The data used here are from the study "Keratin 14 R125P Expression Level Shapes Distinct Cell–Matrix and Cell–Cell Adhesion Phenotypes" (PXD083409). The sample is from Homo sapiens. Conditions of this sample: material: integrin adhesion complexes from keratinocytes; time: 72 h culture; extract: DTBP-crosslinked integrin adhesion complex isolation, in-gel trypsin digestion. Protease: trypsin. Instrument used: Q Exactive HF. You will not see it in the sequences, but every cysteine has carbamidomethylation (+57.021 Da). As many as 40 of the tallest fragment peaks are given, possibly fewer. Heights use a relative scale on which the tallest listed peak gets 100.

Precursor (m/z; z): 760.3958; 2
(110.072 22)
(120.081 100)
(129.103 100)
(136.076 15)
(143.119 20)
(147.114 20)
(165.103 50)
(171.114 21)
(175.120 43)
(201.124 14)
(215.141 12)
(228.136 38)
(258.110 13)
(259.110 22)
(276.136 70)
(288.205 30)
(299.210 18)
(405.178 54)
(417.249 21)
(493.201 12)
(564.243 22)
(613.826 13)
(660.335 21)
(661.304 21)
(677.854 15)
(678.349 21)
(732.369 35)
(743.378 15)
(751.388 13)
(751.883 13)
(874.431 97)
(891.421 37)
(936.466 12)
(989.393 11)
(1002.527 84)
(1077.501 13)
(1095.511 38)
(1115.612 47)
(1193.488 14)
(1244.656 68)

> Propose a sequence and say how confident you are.
FQELKDVQDELR
Probability: 99%

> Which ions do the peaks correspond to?
Imm-F (120.081); y_1 (175.120); internal VQ (228.136); internal QE (258.110); b_2-NH3 (259.110); b_2 (276.136); y_2 (288.205); b_3 (405.178); y_3 (417.249); y_10-H2O++ (613.826); y_5 (660.335); y_11-H2O++ (677.854); y_11-NH3++ (678.349); b_6-H2O (743.378); precursor-H2O++ (751.388); precursor-NH3++ (751.883); y_7 (874.431); y_8 (1002.527); y_9 (1115.612); y_10 (1244.656)